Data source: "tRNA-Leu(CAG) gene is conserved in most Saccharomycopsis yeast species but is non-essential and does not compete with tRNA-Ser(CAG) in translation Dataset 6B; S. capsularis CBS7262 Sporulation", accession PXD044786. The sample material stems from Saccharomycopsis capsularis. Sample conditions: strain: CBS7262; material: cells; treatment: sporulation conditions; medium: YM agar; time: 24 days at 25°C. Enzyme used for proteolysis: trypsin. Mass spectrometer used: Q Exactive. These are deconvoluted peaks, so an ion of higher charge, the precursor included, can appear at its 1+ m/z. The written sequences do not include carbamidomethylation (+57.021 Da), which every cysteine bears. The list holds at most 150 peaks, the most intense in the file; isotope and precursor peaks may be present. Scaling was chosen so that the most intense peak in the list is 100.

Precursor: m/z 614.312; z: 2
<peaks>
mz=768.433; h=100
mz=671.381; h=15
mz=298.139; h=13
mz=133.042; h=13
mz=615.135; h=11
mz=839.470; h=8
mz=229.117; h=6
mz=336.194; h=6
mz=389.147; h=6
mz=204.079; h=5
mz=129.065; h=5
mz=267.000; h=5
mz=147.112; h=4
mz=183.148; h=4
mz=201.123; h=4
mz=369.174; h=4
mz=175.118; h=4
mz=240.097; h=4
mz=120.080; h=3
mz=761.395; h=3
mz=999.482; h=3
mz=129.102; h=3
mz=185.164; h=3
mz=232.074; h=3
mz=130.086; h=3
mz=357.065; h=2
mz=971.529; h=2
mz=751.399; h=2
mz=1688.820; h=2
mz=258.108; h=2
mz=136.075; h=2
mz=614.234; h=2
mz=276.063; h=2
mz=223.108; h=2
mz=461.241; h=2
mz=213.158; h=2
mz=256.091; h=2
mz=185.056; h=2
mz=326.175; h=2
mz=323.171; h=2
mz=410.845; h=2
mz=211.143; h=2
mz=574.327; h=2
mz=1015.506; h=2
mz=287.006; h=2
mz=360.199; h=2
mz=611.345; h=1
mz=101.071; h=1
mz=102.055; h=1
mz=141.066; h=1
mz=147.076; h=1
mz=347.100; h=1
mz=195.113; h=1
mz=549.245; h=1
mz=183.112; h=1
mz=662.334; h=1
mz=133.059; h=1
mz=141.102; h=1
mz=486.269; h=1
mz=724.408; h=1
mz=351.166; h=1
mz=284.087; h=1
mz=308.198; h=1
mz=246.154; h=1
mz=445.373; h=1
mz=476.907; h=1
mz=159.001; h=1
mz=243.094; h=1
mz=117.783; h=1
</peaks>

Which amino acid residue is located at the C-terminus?
The residue is arginine (R).

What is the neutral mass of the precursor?
1226.609 Da, where the mass equals 2 times (m/z − 1.00728).

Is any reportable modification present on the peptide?
No, none.

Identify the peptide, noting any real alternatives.
LDCAPPLTNAR
How sure: near certain, 99%

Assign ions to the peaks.
Imm-C(cam) (133.042); y1 (175.118); internal PL-28 (183.148); internal PP (195.113); a2 (201.123); internal CA-28 (204.079); internal PL (211.143); b2 (229.117); internal CA (232.074); y2 (246.154); internal DC (276.063); internal PPL (308.198); y6^2 (336.194); internal DCA (347.100); y3 (360.199); b3 (389.147); y4 (461.241); y5 (574.327); y6 (671.381); y7-17 (751.399); y7 (768.433); y8 (839.470)

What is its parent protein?
Lysine--tRNA ligase (DASC09_045030, A0AAV5QQV0, Saccharomycopsis crataegensis), residues 430 to 440.

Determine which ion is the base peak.
The signal at m/z 768.433 is annotated y7: the last 7 residues (PPLTNAR), charge 1+.